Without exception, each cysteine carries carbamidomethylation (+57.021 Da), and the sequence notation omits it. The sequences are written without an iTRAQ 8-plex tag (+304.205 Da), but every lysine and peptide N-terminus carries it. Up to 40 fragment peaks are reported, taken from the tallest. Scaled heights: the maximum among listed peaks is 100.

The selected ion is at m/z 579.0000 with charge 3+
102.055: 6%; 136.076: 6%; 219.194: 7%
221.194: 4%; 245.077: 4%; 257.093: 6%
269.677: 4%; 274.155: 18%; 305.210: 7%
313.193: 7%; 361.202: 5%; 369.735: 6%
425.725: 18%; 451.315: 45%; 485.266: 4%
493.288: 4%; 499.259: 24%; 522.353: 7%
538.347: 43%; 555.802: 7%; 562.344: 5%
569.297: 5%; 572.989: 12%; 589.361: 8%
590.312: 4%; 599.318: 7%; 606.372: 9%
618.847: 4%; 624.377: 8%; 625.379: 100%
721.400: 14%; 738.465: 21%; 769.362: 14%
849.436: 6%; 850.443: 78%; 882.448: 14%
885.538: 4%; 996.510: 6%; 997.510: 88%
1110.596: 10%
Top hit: TQRFCLSSK - 70%; STLDQFLSSK picked at isotope +1 - 15%; other - 15%
Fragment assignments (top candidate): 451.32 = y(1) +K, 538.35 = y(2) +S, 269.68 = y(2)(2+), 625.38 = y(3) +S, 313.19 = y(3)(2+), 738.47 = y(4) +L, 369.74 = y(4)(2+), 997.51 = b(5), 499.26 = b(5)(2+), 1110.60 = b(6) +L, 555.80 = b(6)(2+), 599.32 = b(7)(2+) +S, 590.31 = b(7)-H2O(2+), 572.99 = p-H2O(3+), 305.21 = tag ion

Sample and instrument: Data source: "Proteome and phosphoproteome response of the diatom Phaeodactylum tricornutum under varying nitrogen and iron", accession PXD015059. Organism of origin: Phaeodactylum tricornutum. Experimental condition: material: cells. Peptides were generated by digestion with trypsin. Tandem mass spectra were obtained on LTQ Orbitrap Velos.